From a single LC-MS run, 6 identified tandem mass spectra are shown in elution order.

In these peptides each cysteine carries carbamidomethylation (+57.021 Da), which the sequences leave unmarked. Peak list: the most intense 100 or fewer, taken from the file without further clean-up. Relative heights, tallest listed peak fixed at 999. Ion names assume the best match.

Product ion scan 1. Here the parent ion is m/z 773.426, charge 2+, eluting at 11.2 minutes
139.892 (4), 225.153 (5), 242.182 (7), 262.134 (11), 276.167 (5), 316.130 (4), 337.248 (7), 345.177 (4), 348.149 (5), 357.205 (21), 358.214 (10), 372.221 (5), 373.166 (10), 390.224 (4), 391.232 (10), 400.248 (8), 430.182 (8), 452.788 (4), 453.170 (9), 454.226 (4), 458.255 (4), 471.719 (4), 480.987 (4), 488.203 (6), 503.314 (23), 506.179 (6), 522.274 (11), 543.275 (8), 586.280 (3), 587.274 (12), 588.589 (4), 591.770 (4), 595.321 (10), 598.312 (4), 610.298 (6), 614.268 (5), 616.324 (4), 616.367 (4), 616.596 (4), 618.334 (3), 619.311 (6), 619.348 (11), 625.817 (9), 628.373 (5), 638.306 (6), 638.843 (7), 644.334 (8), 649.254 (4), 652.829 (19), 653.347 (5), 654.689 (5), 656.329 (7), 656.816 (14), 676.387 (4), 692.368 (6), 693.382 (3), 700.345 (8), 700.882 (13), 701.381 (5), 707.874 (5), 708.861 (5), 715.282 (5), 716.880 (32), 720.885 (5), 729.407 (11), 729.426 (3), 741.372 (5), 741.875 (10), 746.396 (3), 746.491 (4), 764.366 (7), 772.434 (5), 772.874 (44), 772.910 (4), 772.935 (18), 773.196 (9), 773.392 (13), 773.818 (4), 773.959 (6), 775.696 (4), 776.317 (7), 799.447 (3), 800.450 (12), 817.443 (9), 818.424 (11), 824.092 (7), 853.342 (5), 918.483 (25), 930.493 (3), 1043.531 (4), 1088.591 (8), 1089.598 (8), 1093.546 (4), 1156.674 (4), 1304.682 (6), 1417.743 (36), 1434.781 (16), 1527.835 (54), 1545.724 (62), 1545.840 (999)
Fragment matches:
| m/z | ion |
|---|---|
| 262.134 | y(2) |
| 503.314 | y(4) |
| 618.334 | y(5) |
| 746.396 | y(6) |
| 817.443 | y(7) |
| 918.483 | y(8) |
| 1088.591 | y(10) |
| 595.321 | y(11)^2 |
| 1304.682 | y(12) |
| 652.829 | y(12)^2 |
| 716.880 | y(13)^2 |
| 242.182 | b(2) |
| 357.205 | b(3) |
| 458.255 | b(4) |
| 628.373 | b(6) |
| 729.407 | b(7) |
| 800.450 | b(8) |
| 1043.531 | b(10) |
| 522.274 | b(10)^2 |
| 372.221 | y(3)-18 |
| 707.874 | y(13)-18^2 |
| 1545.840 | parent |
| 1089.598 | y(10) isotope |
Peptide call: LKDTGLTAQDIKDK
Match confidence: 0.90
PTMs: none
Cleavages seen: 10 of 13
Measured neutral mass: 1544.837 Da

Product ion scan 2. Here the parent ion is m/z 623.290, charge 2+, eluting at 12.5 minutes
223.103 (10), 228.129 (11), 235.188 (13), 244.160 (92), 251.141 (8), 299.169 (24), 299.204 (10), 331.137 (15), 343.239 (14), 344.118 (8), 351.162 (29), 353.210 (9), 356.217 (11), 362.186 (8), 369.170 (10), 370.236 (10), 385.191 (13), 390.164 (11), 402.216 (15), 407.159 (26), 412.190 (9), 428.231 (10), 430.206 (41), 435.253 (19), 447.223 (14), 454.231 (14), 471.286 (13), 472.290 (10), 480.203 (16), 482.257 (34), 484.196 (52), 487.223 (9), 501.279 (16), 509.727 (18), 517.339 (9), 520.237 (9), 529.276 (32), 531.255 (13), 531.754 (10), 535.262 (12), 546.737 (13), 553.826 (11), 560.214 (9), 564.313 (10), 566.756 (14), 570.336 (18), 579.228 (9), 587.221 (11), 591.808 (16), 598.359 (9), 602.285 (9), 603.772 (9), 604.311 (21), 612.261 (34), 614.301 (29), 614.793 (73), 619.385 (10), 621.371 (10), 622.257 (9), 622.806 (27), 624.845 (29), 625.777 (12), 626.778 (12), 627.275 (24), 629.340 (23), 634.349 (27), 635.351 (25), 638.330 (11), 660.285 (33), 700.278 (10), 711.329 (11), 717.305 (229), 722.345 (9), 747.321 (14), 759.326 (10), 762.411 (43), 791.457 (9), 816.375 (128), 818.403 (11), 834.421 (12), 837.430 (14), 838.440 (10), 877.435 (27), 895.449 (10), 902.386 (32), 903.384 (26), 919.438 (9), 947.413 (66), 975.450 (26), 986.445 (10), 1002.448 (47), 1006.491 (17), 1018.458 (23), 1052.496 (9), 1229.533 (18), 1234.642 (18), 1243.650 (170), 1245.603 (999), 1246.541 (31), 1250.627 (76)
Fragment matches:
| m/z | ion |
|---|---|
| 660.285 | y(5) |
| 717.305 | y(6) |
| 816.375 | y(7) |
| 947.413 | y(8) |
| 1018.458 | y(9) |
| 509.727 | y(9)^2 |
| 228.129 | b(3) |
| 299.169 | b(4) |
| 430.206 | b(5) |
| 529.276 | b(6) |
| 700.278 | y(6)-17 |
| 402.216 | a(5) |
| 501.279 | a(6) |
Peptide call: GAVAMVGCNNPR
Match confidence: 0.90
PTMs: only the fixed ones
Cleavages seen: 5 of 11
Measured neutral mass: 1244.565 Da

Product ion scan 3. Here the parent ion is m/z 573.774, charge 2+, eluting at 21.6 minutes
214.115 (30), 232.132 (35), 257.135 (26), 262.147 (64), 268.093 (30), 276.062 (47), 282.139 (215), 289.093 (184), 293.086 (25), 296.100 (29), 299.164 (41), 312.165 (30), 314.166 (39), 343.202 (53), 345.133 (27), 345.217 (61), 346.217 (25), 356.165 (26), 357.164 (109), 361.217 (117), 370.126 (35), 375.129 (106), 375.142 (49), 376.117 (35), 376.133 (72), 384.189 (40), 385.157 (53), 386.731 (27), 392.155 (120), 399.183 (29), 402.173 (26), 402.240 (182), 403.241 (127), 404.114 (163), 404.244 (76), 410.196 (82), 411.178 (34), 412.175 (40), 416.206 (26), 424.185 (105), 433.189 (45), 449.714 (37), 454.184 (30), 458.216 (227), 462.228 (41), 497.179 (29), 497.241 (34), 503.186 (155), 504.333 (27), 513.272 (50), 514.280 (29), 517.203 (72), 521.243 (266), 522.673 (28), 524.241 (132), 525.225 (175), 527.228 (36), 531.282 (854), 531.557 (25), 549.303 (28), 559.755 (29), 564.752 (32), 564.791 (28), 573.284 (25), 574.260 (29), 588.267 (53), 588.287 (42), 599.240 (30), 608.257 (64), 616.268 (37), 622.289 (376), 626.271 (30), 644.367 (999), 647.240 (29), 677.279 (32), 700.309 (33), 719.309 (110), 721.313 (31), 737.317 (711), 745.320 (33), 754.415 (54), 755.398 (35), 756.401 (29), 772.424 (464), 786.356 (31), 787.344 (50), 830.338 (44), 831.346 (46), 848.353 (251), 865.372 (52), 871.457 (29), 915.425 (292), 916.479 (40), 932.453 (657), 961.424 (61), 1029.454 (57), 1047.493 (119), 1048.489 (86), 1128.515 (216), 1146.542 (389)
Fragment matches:
| m/z | ion |
|---|---|
| 345.217 | y(3) |
| 402.240 | y(4) |
| 531.282 | y(5) |
| 644.367 | y(6) |
| 772.424 | y(7) |
| 932.453 | y(8) |
| 524.241 | y(9)^2 |
| 375.129 | b(3) |
| 503.186 | b(4) |
| 616.268 | b(5) |
| 513.272 | y(5)-18 |
| 754.415 | y(7)-18 |
| 755.398 | y(7)-17 |
| 458.216 | y(8)-17^2 |
| 599.240 | b(5)-17 |
| 1146.542 | parent |
| 276.062 | DC internal |
| 289.093 | CQ internal |
| 517.203 | DCQI internal |
| 346.217 | y(3) isotope |
| 514.280 | y(5)-18 isotope |
| 756.401 | y(7)-17 isotope |
Peptide call: VDCQIEGLGR
Match confidence: 0.99
PTMs: only the fixed ones
Cleavages seen: 7 of 9
Measured neutral mass: 1145.533 Da

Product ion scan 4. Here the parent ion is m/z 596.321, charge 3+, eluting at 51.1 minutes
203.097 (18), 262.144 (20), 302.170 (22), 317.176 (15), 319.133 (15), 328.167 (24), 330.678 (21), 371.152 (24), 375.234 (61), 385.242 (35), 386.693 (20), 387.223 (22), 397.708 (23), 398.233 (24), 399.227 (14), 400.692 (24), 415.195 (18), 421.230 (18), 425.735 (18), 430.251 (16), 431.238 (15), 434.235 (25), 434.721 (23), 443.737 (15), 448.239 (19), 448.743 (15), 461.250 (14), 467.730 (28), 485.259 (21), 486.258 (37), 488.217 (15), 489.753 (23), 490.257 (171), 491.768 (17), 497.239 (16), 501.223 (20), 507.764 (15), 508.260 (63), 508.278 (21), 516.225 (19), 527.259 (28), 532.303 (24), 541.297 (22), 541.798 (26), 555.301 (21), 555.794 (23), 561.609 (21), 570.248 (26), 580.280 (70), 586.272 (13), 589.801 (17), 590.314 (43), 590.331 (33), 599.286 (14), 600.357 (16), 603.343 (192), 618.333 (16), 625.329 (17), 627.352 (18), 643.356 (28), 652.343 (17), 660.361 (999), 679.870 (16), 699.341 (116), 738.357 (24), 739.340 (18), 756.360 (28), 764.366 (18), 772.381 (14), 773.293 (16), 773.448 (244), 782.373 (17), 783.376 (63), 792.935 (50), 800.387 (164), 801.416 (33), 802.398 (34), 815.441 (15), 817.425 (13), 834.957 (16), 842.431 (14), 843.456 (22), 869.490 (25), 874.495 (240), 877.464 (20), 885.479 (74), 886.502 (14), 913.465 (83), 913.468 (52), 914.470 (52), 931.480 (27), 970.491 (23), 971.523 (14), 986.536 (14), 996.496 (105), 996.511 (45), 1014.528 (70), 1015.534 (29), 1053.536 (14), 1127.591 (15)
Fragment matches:
| m/z | ion |
|---|---|
| 660.361 | y(5) |
| 330.678 | y(5)^2 |
| 773.448 | y(6) |
| 387.223 | y(6)^2 |
| 874.495 | y(7) |
| 800.387 | b(8) |
| 913.468 | b(9) |
| 1014.528 | b(10) |
| 1127.591 | b(11) |
| 782.373 | b(8)-18 |
| 783.376 | b(8)-17 |
| 996.511 | b(10)-18 |
| 885.479 | a(9) |
| 590.331 | parent-18^3 |
| 914.470 | b(9) isotope |
| 1015.534 | b(10) isotope |
Peptide call: IAADPAFNLTIDELRK
Match confidence: 0.90
PTMs: none
Cleavages seen: 4 of 15
Measured neutral mass: 1785.941 Da

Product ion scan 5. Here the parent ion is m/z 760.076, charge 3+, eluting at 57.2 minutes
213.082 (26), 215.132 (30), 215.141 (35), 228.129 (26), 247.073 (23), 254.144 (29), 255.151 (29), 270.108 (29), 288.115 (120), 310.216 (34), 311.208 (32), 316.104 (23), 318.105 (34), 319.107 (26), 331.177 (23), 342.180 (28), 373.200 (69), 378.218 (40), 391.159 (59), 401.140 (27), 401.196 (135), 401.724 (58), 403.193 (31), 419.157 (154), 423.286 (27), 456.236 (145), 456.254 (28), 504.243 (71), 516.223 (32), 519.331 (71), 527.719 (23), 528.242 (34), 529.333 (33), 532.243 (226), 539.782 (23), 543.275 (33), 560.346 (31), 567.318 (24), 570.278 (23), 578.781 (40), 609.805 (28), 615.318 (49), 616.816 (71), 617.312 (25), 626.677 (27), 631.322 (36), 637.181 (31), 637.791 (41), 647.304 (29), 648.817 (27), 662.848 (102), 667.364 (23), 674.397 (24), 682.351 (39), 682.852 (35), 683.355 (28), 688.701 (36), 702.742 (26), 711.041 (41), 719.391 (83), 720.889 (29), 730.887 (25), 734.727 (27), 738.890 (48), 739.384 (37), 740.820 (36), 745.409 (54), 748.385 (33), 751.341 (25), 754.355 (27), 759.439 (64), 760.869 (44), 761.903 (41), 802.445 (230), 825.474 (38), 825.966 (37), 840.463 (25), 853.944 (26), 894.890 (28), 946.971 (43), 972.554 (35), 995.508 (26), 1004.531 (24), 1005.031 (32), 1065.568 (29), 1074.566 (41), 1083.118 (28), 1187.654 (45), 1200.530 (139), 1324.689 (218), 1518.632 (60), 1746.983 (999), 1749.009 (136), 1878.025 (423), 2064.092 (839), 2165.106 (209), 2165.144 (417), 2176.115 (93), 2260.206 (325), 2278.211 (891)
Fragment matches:
| m/z | ion |
|---|---|
| 519.331 | y(4) |
| 802.445 | y(7) |
| 401.724 | y(7)^2 |
| 972.554 | y(9) |
| 1187.654 | y(12) |
| 1324.689 | y(13) |
| 662.848 | y(13)^2 |
| 719.391 | y(14)^2 |
| 825.474 | y(16)^2 |
| 1746.983 | y(17) |
| 1878.025 | y(18) |
| 2064.092 | y(20) |
| 688.701 | y(20)^3 |
| 2165.144 | y(21) |
| 215.141 | b(2) |
| 401.196 | b(4) |
| 532.243 | b(5) |
| 682.351 | b(14)^2 |
| 738.890 | b(15)^2 |
| 995.508 | y(19)-17^2 |
| 1074.566 | y(21)-17^2 |
| 254.144 | b(3)-18 |
| 504.243 | a(5) |
| 2278.211 | parent |
| 247.073 | DM internal |
| 270.108 | TGE-18 internal |
| 288.115 | TGE internal |
| 419.157 | TGEM internal |
| 528.242 | PADMI internal |
| 682.852 | b(14)^2 isotope |
| 683.355 | b(14)^2 2nd isotope |
Peptide call: LTGEMPLVLHGGTGIPADMIKK
Match confidence: 0.99
PTMs: none
Cleavages seen: 12 of 21
Measured neutral mass: 2277.206 Da

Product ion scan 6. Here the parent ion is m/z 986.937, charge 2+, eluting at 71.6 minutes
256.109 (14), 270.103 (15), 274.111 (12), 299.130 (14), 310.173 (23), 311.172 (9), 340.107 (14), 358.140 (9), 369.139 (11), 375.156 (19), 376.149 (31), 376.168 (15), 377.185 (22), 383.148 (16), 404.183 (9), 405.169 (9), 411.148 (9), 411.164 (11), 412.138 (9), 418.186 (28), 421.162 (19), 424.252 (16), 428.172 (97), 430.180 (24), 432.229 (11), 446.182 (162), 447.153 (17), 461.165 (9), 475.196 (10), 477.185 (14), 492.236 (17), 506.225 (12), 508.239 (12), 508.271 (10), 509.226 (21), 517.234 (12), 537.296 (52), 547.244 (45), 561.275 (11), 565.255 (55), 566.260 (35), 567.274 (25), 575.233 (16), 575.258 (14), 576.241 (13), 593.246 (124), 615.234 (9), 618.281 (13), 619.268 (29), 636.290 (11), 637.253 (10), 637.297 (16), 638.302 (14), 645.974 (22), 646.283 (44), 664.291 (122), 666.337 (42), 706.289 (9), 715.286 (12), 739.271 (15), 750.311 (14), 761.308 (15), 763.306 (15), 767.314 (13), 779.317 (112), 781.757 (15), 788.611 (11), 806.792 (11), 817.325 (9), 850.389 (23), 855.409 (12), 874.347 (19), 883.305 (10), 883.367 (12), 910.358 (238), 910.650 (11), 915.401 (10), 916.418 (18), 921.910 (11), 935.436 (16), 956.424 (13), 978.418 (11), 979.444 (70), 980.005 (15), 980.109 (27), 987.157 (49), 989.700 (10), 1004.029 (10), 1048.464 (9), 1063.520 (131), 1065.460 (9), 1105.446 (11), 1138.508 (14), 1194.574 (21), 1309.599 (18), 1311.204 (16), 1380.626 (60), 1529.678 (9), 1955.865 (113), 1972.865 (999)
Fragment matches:
| m/z | ion |
|---|---|
| 310.173 | y(2) |
| 537.296 | y(4) |
| 666.337 | y(5) |
| 1063.520 | y(8) |
| 1194.574 | y(9) |
| 1309.599 | y(10) |
| 1380.626 | y(11) |
| 850.389 | y(14)^2 |
| 375.156 | b(4) |
| 446.182 | b(5) |
| 593.246 | b(6) |
| 664.291 | b(7) |
| 779.317 | b(8) |
| 910.358 | b(9) |
| 428.172 | b(5)-18 |
| 575.233 | b(6)-18 |
| 646.283 | b(7)-18 |
| 761.308 | b(8)-18 |
| 565.255 | a(6) |
| 978.418 | parent-17^2 |
| 1972.865 | parent |
| 566.260 | a(6) isotope |
Peptide call: SGETAFADMPNWENLYK
Match confidence: 0.99
PTMs: none
Cleavages seen: 10 of 16
Measured neutral mass: 1971.859 Da

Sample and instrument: Proteins were digested with trypsin.